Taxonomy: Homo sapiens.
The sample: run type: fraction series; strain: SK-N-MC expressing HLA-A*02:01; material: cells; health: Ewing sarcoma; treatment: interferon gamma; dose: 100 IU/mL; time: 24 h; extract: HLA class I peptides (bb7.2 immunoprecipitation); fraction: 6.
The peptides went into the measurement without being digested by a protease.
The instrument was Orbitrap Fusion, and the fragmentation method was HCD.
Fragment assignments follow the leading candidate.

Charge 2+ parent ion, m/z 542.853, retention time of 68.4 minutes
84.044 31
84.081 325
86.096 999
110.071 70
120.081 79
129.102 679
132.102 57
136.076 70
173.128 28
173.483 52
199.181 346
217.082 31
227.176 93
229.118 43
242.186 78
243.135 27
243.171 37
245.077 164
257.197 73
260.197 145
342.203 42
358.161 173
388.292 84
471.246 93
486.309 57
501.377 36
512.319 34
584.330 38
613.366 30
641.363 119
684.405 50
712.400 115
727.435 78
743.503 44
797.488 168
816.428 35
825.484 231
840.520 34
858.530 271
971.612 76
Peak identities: 84.044: E-H2O immonium, 84.081: K-NH3 immonium, 86.096: L/I immonium, 132.102: y1, 199.181: a2, 217.082: internal DE-CO, 227.176: b2, 229.118: internal ID, 242.186: y2-H2O, 243.135: internal EL, 243.171: y2-NH3, 245.077: internal DE, 257.197: internal KK, 260.197: y2, 342.203: b3, 358.161: internal IDE, 388.292: y3, 471.246: b4, 486.309: y8^2, 501.377: y4, 584.330: b5, 743.503: y6, 840.520: y7-H2O, 858.530: y7, 971.612: y8
Top candidate: IIDELIKKL
How sure: confident, 99%
Runners-up: -
Formula: C51H93N11O14
Share of listed intensity explained: 65%
Bond coverage: 8 of 8
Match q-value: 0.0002
Protein: RUN domain-containing protein 1 (RUNDC1, Q96C34)
Taxon: Homo sapiens